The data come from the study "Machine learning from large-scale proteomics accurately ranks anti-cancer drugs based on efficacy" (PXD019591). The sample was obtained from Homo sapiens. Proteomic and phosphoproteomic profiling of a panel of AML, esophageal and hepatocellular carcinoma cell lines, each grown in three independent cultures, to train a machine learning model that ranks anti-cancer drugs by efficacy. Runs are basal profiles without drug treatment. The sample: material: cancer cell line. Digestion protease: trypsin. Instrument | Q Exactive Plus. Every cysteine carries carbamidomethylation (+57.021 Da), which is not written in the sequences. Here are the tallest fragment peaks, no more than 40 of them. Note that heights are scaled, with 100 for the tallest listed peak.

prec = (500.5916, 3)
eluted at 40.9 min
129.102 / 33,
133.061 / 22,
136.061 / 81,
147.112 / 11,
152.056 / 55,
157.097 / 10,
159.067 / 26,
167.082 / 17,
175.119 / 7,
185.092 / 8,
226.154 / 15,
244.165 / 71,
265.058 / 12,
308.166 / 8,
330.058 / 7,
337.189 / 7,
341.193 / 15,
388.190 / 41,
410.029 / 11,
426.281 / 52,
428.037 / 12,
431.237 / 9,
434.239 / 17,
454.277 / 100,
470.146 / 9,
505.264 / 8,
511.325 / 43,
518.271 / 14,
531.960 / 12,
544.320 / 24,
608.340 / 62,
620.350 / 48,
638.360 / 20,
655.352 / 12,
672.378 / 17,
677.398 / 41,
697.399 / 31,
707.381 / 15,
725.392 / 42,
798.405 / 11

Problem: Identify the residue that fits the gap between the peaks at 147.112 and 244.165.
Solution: The observed gap, 97.053, agrees with the residue mass of proline (P), 97.053.

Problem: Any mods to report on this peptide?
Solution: Yes, the peptide bears phosphorylation on S9.

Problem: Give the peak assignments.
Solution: y1 +K at 147.112 | y2 +P at 244.165 | y5 +PGL at 511.325 | y7(2+) +PS(ph) at 388.190 | b3 +RPS at 341.193 | b4 +L at 454.277 | b6 +PS at 638.360 | b7 +S at 725.392 | y1-H2O at 129.102 | y2-H2O at 226.154 | y7-H3PO4 at 677.398 | b6-H2O at 620.350 | b7-H2O at 707.381 | a4 at 426.281 | a7 at 697.399 | int(PS-CO) at 157.097 | int(PS-H2O) at 167.082 | int(PS) at 185.092 | int(PS(ph)) at 265.058

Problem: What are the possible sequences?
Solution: RPSLPSSPS(ph)PGLPK
Estimated probability: 99%
Also possible: none in contention

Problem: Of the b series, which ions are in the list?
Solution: b3, b4, b6 and b7.

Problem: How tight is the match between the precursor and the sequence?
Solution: m/z calculated: 500.5921. Resulting error: -1.0 ppm.

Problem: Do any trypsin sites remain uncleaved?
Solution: No missed cleavages.